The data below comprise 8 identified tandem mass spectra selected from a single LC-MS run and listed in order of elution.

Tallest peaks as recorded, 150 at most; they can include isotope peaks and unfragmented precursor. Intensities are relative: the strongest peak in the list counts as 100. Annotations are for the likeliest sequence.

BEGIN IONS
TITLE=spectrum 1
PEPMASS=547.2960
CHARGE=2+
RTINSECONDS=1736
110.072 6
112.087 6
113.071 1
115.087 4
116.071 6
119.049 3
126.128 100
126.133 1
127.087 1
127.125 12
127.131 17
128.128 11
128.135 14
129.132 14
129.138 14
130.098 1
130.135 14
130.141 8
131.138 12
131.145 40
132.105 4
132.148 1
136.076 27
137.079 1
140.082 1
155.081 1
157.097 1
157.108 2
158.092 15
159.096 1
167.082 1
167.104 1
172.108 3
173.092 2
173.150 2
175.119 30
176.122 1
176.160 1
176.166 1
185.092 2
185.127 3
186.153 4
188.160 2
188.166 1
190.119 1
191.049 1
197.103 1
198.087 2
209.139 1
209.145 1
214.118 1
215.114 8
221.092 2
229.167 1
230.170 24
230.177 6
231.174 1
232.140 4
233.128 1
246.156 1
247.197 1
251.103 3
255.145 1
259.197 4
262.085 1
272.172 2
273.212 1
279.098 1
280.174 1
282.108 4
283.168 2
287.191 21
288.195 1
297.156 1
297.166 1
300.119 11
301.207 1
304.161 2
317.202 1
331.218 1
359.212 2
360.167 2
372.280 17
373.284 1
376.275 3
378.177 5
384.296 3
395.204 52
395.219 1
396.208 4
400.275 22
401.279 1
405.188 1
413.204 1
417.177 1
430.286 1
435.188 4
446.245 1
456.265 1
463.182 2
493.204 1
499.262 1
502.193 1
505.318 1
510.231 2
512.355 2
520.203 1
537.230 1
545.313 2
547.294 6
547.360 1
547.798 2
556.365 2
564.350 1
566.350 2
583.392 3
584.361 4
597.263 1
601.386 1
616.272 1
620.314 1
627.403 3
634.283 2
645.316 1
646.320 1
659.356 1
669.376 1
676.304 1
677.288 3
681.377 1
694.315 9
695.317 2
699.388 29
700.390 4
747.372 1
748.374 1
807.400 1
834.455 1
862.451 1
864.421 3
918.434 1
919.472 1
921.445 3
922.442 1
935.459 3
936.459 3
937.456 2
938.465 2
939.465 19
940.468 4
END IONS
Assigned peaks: 175.119 y1 +R; 232.140 y2 +G; 395.204 y3 +Y; 510.231 y4 +D; 597.263 y5 +S; 694.315 y6 +P; 807.400 y7 +L; 287.191 b1 +(tmt)-G; 400.275 b2 +L; 584.361 b4 +PS; 699.388 b5 +D; 862.451 b6 +Y; 919.472 b7 +G; 157.108 y1-H2O; 158.092 y1-NH3; 215.114 y2-NH3; 378.177 y3-NH3; 493.204 y4-NH3; 676.304 y6-H2O; 677.288 y6-NH3; 566.350 b4-H2O; 681.377 b5-H2O; 259.197 a1; 372.280 a2; 556.365 a4; 834.455 a6; 547.294 precursor++; 157.097 int. PS-CO; 167.082 int. PS-H2O; 185.092 int. PS; 221.092 int. YG; 251.103 int. DY-CO; 279.098 int. DY; 282.108 int. PSD-H2O; 300.119 int. PSD; 413.204 int. LPSD; 463.182 int. PSDY; 520.203 int. PSDYG; 112.087 immonium R-NH3; 136.076 immonium Y; 230.170 whole tag; 126.128 reporter ion; 126.133 reporter ion; 127.125 reporter ion; 127.131 reporter ion; 128.128 reporter ion; 128.135 reporter ion; 129.132 reporter ion; 129.138 reporter ion; 130.135 reporter ion; 130.141 reporter ion; 131.138 reporter ion; 131.145 reporter ion; 132.148 reporter ion iso1; 137.079 immonium Y iso1; 159.096 y1-NH3 iso1; 176.122 y1 iso1; 231.174 whole tag iso1; 288.195 b1 iso1; 373.284 a2 iso1; 396.208 y3 iso1; 401.279 b2 iso1; 547.798 precursor++ iso1; 695.317 y6 iso1; 700.390 b5 iso1
Possible sequences:
1. (tmt)-GLPSDYGR (confidence 99%)
Monoisotopic mass: 1092.5767 Da
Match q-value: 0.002
Taxon: Homo sapiens

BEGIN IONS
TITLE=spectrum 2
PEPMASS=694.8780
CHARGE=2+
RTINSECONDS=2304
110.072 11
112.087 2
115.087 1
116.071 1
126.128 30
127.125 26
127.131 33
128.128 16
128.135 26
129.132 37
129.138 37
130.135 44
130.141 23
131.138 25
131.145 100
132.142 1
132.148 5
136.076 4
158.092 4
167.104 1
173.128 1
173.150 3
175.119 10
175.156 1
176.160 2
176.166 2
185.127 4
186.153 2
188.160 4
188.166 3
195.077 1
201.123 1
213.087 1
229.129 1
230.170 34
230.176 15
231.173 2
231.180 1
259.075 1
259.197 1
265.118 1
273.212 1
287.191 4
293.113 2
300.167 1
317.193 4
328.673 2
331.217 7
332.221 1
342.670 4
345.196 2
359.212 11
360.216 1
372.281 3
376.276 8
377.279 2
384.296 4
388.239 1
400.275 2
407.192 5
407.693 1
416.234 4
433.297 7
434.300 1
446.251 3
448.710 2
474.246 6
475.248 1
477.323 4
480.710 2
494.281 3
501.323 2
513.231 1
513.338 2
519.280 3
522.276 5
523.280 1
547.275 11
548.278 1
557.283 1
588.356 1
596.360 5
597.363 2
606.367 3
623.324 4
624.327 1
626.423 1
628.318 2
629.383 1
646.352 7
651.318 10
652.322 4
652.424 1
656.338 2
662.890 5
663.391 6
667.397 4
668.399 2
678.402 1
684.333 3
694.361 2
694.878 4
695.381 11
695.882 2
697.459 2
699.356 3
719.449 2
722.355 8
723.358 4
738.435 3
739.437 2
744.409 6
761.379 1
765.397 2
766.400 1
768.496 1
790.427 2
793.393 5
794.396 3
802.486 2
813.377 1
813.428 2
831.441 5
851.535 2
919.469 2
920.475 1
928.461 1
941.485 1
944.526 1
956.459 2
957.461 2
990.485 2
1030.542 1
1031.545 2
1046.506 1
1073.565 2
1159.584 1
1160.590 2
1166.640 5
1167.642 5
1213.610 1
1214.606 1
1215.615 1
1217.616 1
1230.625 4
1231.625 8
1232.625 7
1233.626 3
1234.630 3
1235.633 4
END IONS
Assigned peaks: 376.276 y1 +K(tmt); 433.297 y2 +G; 596.360 y3 +Y; 667.397 y4 +A; 738.435 y5 +A; 1030.542 y7 +YQ(deam); 359.212 b1 +(tmt)-E; 522.276 b2 +Y; 651.318 b3 +Q(deam); 722.355 b4 +A; 793.393 b5 +A; 956.459 b6 +Y; 331.217 a1; 494.281 a2; 623.324 a3; 694.361 a4; 765.397 a5; 928.461 a6; 694.878 precursor++; 136.076 immonium Y; 230.170 whole tag; 126.128 reporter ion; 127.125 reporter ion; 127.131 reporter ion; 128.128 reporter ion; 128.135 reporter ion; 129.132 reporter ion; 129.138 reporter ion; 130.135 reporter ion; 130.141 reporter ion; 131.138 reporter ion; 131.145 reporter ion; 132.142 reporter ion iso1; 132.148 reporter ion iso1; 231.173 whole tag iso1; 332.221 a1 iso1; 360.216 b1 iso1; 377.279 y1 iso1; 434.300 y2 iso1; 523.280 b2 iso1; 597.363 y3 iso1; 624.327 a3 iso1; 652.322 b3 iso1; 668.399 y4 iso1; 723.358 b4 iso1; 739.437 y5 iso1; 766.400 a5 iso1; 794.396 b5 iso1; 957.461 b6 iso1; 1031.545 y7 iso1
Possible sequences:
1. (tmt)-EYQ(deam)AAYGK(tmt) (confidence 99%)
Monoisotopic mass: 1387.7389 Da
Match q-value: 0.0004
Taxon: Homo sapiens

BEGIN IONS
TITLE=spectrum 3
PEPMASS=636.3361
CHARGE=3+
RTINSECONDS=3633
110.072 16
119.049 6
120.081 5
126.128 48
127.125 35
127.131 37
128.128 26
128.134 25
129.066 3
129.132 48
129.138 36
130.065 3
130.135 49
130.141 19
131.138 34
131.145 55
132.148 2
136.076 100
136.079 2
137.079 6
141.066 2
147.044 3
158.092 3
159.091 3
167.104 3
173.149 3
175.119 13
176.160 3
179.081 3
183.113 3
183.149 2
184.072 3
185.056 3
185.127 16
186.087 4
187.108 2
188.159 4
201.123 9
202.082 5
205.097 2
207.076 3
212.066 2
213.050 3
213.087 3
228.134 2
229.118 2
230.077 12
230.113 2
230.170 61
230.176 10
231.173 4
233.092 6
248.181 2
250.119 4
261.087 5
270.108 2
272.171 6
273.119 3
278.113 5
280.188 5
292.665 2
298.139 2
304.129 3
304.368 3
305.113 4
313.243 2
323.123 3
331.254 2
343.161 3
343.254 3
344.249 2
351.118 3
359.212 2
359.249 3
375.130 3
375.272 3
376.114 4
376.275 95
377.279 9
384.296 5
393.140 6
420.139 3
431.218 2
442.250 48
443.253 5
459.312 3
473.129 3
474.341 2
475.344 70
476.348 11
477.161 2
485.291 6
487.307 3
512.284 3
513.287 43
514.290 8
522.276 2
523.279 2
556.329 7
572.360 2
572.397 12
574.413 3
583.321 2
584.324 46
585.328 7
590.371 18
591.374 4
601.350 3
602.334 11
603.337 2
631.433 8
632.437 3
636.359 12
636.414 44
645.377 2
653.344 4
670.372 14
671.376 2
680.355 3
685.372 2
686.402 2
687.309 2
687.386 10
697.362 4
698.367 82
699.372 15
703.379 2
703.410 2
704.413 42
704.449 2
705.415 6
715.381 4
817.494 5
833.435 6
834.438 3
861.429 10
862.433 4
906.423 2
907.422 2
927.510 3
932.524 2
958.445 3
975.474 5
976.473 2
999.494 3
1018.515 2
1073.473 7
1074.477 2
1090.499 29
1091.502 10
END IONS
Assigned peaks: 376.275 y1 +K(tmt); 475.344 y2 +V; 590.371 y3 +D; 704.413 y4 +N; 817.494 y5 +I; 932.524 y6 +D; 442.250 b2 +(tmt)-PD; 513.287 b3 +A; 584.324 b4 +A; 698.367 b5 +N; 861.429 b6 +Y; 975.474 b7 +N; 1090.499 b8 +D; 359.249 y1-NH3; 572.360 y3-H2O; 686.402 y4-H2O; 687.386 y4-NH3; 680.355 b5-H2O; 958.445 b7-NH3; 1073.473 b8-NH3; 485.291 a3; 556.329 a4; 670.372 a5; 833.435 a6; 158.092 int. AN-CO; 186.087 int. AN; 201.123 int. DI-CO; 202.082 int. ND-CO; 228.134 int. IN; 229.118 int. DI; 230.077 int. ND; 250.119 int. NY-CO; 278.113 int. NY; 343.161 int. NDI; 393.140 int. YND; 136.076 immonium Y; 230.170 whole tag; 126.128 reporter ion; 127.125 reporter ion; 127.131 reporter ion; 128.128 reporter ion; 128.134 reporter ion; 129.132 reporter ion; 129.138 reporter ion; 130.135 reporter ion; 130.141 reporter ion; 131.138 reporter ion; 131.145 reporter ion; 132.148 reporter ion iso1; 137.079 immonium Y iso1; 231.173 whole tag iso1; 377.279 y1 iso1; 443.253 b2 iso1; 476.348 y2 iso1; 514.290 b3 iso1; 585.328 b4 iso1; 591.374 y3 iso1; 671.376 a5 iso1; 699.372 b5 iso1; 705.415 y4 iso1; 834.438 a6 iso1; 862.433 b6 iso1; 976.473 b7 iso1; 1074.477 b8-NH3 iso1; 1091.502 b8 iso1
Possible sequences:
1. (tmt)-PDAANYNDINDVK(tmt) (confidence 99%)
Monoisotopic mass: 1905.9838 Da
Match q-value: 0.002
Taxon: Homo sapiens
Peptide ends: one end was not made by the enzyme

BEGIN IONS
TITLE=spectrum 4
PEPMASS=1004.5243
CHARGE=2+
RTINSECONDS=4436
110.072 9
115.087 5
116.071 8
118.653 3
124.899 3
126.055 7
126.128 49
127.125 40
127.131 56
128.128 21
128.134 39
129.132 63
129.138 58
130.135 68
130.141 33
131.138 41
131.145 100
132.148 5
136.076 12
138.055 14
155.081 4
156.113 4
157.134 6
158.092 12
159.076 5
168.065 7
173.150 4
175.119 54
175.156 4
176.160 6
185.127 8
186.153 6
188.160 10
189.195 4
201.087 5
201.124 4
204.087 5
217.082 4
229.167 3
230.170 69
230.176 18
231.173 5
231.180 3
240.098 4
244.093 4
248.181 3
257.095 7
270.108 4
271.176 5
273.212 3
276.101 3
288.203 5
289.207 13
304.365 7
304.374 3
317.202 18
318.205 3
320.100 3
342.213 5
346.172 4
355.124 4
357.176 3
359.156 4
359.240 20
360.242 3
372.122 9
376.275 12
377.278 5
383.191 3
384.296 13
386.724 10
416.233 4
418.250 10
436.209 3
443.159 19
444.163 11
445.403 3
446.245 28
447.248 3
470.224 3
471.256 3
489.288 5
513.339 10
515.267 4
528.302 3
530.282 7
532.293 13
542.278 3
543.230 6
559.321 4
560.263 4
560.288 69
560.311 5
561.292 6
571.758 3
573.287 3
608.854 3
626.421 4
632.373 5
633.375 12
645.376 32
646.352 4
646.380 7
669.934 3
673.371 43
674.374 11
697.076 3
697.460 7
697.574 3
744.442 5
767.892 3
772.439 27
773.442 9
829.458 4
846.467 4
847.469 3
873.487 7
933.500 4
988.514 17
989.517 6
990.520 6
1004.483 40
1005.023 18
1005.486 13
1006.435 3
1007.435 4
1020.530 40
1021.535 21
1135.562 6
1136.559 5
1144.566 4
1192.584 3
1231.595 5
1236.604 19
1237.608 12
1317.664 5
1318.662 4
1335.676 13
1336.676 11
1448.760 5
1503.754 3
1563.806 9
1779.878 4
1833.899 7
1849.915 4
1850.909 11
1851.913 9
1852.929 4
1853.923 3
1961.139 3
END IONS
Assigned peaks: 175.119 y1 +R; 288.203 y2 +I; 359.240 y3 +A; 559.321 y5 +AE; 646.352 y6 +S; 846.467 y8 +SL; 933.500 y9 +S; 1020.530 y10 +S; 1135.562 y11 +D; 1236.604 y12 +T; 1335.676 y13 +V; 1448.760 y14 +I; 317.202 b1 +(tmt)-S; 446.245 b2 +Q(deam); 560.288 b3 +N; 673.371 b4 +I; 772.439 b5 +V; 873.487 b6 +T; 988.514 b7 +D; 158.092 y1-NH3; 271.176 y2-NH3; 342.213 y3-NH3; 471.256 y4-NH3; 1317.664 y13-H2O; 542.278 b3-H2O; 1144.566 b9-H2O; 1231.595 b10-H2O; 289.207 a1; 418.250 a2; 532.293 a3; 645.376 a4; 744.442 a5; 157.134 int. AI-CO; 159.076 int. SA; 185.127 int. AI; 201.087 int. AE; 201.124 int. VT; 217.082 int. TD; 244.093 int. Q(deam)N; 357.176 int. Q(deam)NI; 359.156 int. SAEA; 230.170 whole tag; 126.128 reporter ion; 127.125 reporter ion; 127.131 reporter ion; 128.128 reporter ion; 128.134 reporter ion; 129.132 reporter ion; 129.138 reporter ion; 130.135 reporter ion; 130.141 reporter ion; 131.138 reporter ion; 131.145 reporter ion; 132.148 reporter ion iso1; 231.173 whole tag iso1; 318.205 b1 iso1; 360.242 y3 iso1; 447.248 b2 iso1; 561.292 b3 iso1; 646.380 a4 iso1; 674.374 b4 iso1; 773.442 b5 iso1; 847.469 y8 iso1; 989.517 b7 iso1; 990.520 b7 iso2; 1021.535 y10 iso1; 1136.559 y11 iso1; 1237.608 y12 iso1; 1318.662 y13-H2O iso1; 1336.676 y13 iso1
Possible sequences:
1. (tmt)-SQ(deam)NIVTDSSSLSAEAIR (confidence 85%)
2. (tmt)-SQN(deam)IVTDSSSLSAEAIR (confidence 10%)
Monoisotopic mass: 2007.0323 Da
Taxon: Homo sapiens

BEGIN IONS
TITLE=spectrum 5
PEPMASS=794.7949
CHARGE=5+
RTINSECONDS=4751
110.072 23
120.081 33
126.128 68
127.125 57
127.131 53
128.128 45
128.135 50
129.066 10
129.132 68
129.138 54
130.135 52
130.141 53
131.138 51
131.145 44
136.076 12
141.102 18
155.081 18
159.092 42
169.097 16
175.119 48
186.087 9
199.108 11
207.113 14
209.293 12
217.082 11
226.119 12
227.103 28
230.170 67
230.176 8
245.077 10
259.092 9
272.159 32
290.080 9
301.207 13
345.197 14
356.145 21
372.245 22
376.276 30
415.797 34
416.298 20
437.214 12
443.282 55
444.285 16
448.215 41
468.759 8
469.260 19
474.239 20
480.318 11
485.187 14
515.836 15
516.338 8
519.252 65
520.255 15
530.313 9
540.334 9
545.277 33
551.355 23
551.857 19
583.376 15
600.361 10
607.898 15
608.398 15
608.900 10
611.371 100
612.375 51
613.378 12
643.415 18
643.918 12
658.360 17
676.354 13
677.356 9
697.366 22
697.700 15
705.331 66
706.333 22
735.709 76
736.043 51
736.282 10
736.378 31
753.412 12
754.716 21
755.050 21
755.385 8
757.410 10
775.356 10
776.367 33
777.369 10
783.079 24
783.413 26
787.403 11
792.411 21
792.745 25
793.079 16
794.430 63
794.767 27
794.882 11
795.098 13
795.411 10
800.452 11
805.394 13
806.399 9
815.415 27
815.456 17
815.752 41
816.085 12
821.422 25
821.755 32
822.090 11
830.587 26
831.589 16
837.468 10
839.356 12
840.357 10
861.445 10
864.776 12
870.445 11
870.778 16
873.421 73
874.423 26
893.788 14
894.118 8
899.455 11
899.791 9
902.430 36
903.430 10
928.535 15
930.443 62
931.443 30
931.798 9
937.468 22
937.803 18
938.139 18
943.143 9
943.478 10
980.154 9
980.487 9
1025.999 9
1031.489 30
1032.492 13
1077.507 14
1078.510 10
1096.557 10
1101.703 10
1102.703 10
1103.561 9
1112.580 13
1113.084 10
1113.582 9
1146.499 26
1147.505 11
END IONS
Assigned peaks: 175.119 y1 +R; 448.215 y4 +GSE; 519.252 y5 +A; 705.331 y6 +W; 776.367 y7 +A; 873.421 y8 +P; 437.214 y8++; 930.443 y9 +G; 345.197 b1 +(tmt)-D; 474.239 b2 +E; 545.277 b3 +A; 658.360 b4 +L; 787.403 b5 +E; 902.430 b6 +D; 1146.499 b8 +ED; 697.366 b12+++; 735.709 b13+++ +D; 754.716 b14+++ +G; 792.411 b15+++ +I; 821.422 b16+++ +S; 870.445 b17+++ +F; 899.455 b18+++ +S; 937.468 b19+++ +N; 980.154 b20+++ +Q; 129.066 int. AG; 141.102 int. PA-CO; 155.081 int. GP; 169.097 int. PA; 217.082 int. SE; 226.119 int. GPA; 245.077 int. ED; 120.081 immonium F; 159.092 immonium W; 230.170 whole tag; 126.128 reporter ion; 127.125 reporter ion; 127.131 reporter ion; 128.128 reporter ion; 128.135 reporter ion; 129.132 reporter ion; 129.138 reporter ion; 130.135 reporter ion; 130.141 reporter ion; 131.138 reporter ion; 131.145 reporter ion; 520.255 y5 iso1; 697.700 b12+++ iso1; 706.333 y6 iso1; 736.043 b13+++ iso1; 736.378 b13+++ iso2; 755.050 b14+++ iso1; 755.385 b14+++ iso2; 777.369 y7 iso1; 792.745 b15+++ iso1; 793.079 b15+++ iso2; 821.755 b16+++ iso1; 822.090 b16+++ iso2; 870.778 b17+++ iso1; 874.423 y8 iso1; 899.791 b18+++ iso1; 903.430 b6 iso1; 931.443 y9 iso1; 937.803 b19+++ iso1; 938.139 b19+++ iso2; 980.487 b20+++ iso1; 1147.505 b8 iso1
Possible sequences:
1. (tmt)-DEALEDEDNK(tmt)K(tmt)DDGISFSNQTGPAWAGSER picked at isotope +1 (confidence 98%)
Monoisotopic mass: 3967.9280 Da
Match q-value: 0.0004
Taxon: Homo sapiens

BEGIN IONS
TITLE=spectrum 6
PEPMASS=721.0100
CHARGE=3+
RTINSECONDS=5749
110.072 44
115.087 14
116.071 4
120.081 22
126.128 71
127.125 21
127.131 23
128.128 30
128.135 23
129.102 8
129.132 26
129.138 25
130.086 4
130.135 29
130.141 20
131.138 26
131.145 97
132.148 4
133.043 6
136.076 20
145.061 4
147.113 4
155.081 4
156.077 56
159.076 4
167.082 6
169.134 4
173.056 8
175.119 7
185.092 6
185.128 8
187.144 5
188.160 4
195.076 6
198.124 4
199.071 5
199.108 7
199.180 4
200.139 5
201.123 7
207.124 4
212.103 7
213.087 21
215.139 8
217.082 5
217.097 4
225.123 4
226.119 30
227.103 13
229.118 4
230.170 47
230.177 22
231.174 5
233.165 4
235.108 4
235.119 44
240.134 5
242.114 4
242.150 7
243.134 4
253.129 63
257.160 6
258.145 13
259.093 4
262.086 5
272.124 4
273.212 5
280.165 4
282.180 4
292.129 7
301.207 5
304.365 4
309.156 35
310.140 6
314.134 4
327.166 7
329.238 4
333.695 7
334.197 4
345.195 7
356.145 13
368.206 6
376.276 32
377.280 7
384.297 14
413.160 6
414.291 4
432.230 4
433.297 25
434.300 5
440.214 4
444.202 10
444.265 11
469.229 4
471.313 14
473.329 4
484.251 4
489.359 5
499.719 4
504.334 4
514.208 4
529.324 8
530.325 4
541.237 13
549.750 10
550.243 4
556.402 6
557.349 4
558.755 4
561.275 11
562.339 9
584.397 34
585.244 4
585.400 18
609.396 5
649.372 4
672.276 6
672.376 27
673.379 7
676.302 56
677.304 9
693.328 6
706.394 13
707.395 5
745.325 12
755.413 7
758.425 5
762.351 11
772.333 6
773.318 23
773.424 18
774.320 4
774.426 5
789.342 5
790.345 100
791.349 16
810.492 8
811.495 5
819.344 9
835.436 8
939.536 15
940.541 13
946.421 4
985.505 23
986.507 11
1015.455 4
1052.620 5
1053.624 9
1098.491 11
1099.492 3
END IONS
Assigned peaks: 156.077 y1 +H; 253.129 y2 +P; 413.160 y3 +C(cam); 514.208 y4 +T; 585.244 y5 +A; 672.276 y6 +S; 819.344 y7 +F; 345.195 b1 +(tmt)-D; 432.230 b2 +S; 561.275 b3 +E; 676.302 b4 +D; 790.345 b5 +N; 1015.455 b7 +PQ; 235.119 y2-H2O; 772.333 b5-H2O; 773.318 b5-NH3; 1098.491 b8-H2O; 762.351 a5; 309.156 int. PQT-H2O; 327.166 int. PQT; 110.072 immonium H; 120.081 immonium F; 133.043 immonium C(cam); 230.170 whole tag; 126.128 reporter ion; 127.125 reporter ion; 127.131 reporter ion; 128.128 reporter ion; 128.135 reporter ion; 129.132 reporter ion; 129.138 reporter ion; 130.135 reporter ion; 130.141 reporter ion; 131.138 reporter ion; 131.145 reporter ion; 132.148 reporter ion iso1; 231.174 whole tag iso1; 677.304 b4 iso1; 774.320 b5-NH3 iso1; 791.349 b5 iso1; 1099.492 b8-H2O iso1
Possible sequences:
1. (tmt)-DSEDNPQTLLFSATC(cam)PH (confidence 99%)
Monoisotopic mass: 2159.9996 Da
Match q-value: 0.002
Taxon: Homo sapiens
Peptide ends: one end was not made by the enzyme

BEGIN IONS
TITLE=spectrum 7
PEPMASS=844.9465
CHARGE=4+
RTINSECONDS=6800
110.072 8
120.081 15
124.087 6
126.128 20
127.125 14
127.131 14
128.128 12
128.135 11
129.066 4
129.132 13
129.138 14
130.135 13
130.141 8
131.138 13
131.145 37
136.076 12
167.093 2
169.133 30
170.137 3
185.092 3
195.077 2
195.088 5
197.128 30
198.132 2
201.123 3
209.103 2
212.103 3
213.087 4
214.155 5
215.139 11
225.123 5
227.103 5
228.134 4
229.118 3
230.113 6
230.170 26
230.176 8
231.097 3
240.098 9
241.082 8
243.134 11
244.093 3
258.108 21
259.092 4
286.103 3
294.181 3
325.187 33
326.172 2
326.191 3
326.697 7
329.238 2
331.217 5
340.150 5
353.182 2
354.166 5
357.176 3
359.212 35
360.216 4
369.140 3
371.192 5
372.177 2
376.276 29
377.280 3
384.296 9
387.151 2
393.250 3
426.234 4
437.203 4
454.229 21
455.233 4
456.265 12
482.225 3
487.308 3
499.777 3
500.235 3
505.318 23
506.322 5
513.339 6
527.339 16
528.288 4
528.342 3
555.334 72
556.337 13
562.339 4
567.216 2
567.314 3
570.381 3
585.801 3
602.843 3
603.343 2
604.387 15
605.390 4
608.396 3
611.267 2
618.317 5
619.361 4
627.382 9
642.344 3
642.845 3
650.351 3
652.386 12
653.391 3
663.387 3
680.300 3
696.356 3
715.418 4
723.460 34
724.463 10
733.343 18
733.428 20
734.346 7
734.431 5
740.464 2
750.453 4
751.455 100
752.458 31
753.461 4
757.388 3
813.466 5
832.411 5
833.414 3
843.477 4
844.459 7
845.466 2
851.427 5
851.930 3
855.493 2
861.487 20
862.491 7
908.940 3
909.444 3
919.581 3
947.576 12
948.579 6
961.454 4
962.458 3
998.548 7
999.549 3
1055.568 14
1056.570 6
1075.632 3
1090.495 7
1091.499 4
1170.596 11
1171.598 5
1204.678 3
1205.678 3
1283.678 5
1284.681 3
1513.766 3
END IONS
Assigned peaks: 376.276 y1 +K(tmt); 505.318 y2 +E; 604.387 y3 +V; 733.428 y4 +E; 861.487 y5 +Q; 998.548 y6 +H; 499.777 y6++; 1055.568 y7 +G; 528.288 y7++; 1170.596 y8 +D; 585.801 y8++; 1283.678 y9 +L; 642.344 y9++; 1513.766 y11 +TE; 757.388 y11++; 851.427 y13++ +ST; 908.940 y14++ +D; 359.212 b1 +(tmt)-E; 456.265 b2 +P; 555.334 b3 +V; 652.386 b4 +P; 751.455 b5 +V; 947.576 b7 +PV; 1075.632 b8 +Q; 1204.678 b9 +E; 487.308 y2-H2O; 294.181 y3-NH3++; 715.418 y4-H2O; 331.217 a1; 527.339 a3; 723.460 a5; 919.581 a7; 167.093 int. GH-CO; 169.133 int. PV-CO; 195.088 int. GH; 197.128 int. PV; 201.123 int. ID-CO; 213.087 int. TE-H2O; 215.139 int. EI-CO; 225.123 int. EI-H2O; 228.134 int. VQ; 229.118 int. ID; 230.113 int. QE-CO; 231.097 int. TE; 240.098 int. QE-H2O; 243.134 int. EI; 258.108 int. QE; 325.187 int. PVQ; 353.182 int. QEI-H2O; 354.166 int. EIE-H2O; 357.176 int. VQE; 371.192 int. QEI; 372.177 int. EIE; 393.250 int. PVPV; 454.229 int. PVQE; 500.235 int. QEIE; 567.314 int. PVQEI; 650.351 int. PVPVQE; 696.356 int. PVQEIE; 110.072 immonium H; 230.170 whole tag; 126.128 reporter ion; 127.125 reporter ion; 127.131 reporter ion; 128.128 reporter ion; 128.135 reporter ion; 129.132 reporter ion; 129.138 reporter ion; 130.135 reporter ion; 130.141 reporter ion; 131.138 reporter ion; 131.145 reporter ion; 170.137 int. PV-CO iso1; 198.132 int. PV iso1; 326.191 int. PVQ iso1; 360.216 b1 iso1; 377.280 y1 iso1; 455.233 int. PVQE iso1; 506.322 y2 iso1; 528.342 a3 iso1; 556.337 b3 iso1; 605.390 y3 iso1; 642.845 y9++ iso1; 653.391 b4 iso1; 724.463 a5 iso1; 734.431 y4 iso1; 752.458 b5 iso1; 753.461 b5 iso2; 851.930 y13++ iso1; 862.491 y5 iso1; 909.444 y14++ iso1; 948.579 b7 iso1; 999.549 y6 iso1; 1056.570 y7 iso1; 1171.598 y8 iso1; 1205.678 b9 iso1; 1284.681 y9 iso1
Possible sequences:
1. (tmt)-EPVPVPVQEIEIDSTTELDGHQEVEK(tmt) picked at isotope +1 (confidence 99%)
Monoisotopic mass: 3374.7499 Da
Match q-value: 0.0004
Taxon: Homo sapiens

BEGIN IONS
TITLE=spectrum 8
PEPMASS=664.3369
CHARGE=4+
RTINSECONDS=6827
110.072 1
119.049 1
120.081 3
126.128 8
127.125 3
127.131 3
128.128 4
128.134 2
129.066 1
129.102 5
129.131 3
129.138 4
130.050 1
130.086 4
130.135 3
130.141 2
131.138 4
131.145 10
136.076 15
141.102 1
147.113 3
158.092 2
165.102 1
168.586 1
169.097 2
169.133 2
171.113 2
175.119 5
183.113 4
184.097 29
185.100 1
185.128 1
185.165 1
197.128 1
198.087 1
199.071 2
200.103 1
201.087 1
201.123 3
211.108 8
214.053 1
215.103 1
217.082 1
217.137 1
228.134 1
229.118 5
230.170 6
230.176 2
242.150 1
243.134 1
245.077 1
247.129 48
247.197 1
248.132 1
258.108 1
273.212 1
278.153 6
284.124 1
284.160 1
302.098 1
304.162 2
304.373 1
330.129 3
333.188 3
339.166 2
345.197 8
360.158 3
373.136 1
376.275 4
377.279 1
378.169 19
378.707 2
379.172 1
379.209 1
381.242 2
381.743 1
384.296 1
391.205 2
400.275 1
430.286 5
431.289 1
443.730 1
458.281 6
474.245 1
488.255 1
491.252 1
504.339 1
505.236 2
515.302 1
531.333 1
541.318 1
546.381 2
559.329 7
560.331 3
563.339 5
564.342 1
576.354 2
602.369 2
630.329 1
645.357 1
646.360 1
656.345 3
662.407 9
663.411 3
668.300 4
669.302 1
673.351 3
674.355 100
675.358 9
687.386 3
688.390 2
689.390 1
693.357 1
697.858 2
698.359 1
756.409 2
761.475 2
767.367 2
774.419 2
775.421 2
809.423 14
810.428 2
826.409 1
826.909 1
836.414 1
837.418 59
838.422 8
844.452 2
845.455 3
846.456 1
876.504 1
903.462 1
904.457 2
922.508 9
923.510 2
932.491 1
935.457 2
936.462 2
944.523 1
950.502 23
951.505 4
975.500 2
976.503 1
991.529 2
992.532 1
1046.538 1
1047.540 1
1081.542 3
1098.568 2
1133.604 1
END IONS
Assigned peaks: 175.119 y1 +R; 333.188 y3 +SA; 505.236 y5 +GD; 668.300 y6 +Y; 767.367 y7 +V; 935.457 y9 +PA; 400.275 b2 +(tmt)-AV; 563.339 b3 +Y; 662.407 b4 +V; 761.475 b5 +V; 876.504 b6 +D; 991.529 b7 +D; 1133.604 b9 +AA; 158.092 y1-NH3; 273.212 a1; 136.076 immonium Y; 230.170 whole tag; 126.128 reporter ion; 127.125 reporter ion; 127.131 reporter ion; 128.128 reporter ion; 128.134 reporter ion; 129.131 reporter ion; 129.138 reporter ion; 130.135 reporter ion; 130.141 reporter ion; 131.138 reporter ion; 131.145 reporter ion; 564.342 b3 iso1; 663.411 b4 iso1; 669.302 y6 iso1; 936.462 y9 iso1; 992.532 b7 iso1
Possible sequences:
1. (tmt)-AVYVVDDAAVLGAEDPAVYGDSAR picked at isotope +2 (confidence 90%)
Monoisotopic mass: 2651.3282 Da
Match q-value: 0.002
Taxon: Homo sapiens

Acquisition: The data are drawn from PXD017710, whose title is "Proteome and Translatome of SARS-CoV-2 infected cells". Origin (species): Homo sapiens. Human cells were infected with SARS-CoV-2 and their proteome and translatome were profiled at 2, 6, 10 and 24 hours after infection. Samples were multiplexed with TMT labelling, with a bridge channel of control sample, and the pooled multiplex was fractionated by high-pH reversed-phase chromatography. Conditions of this sample: run type: fraction series; material: cells; fraction: 2. The digestion used trypsin. For these measurements the instrument was Q Exactive HF and fragmentation was done by HCD.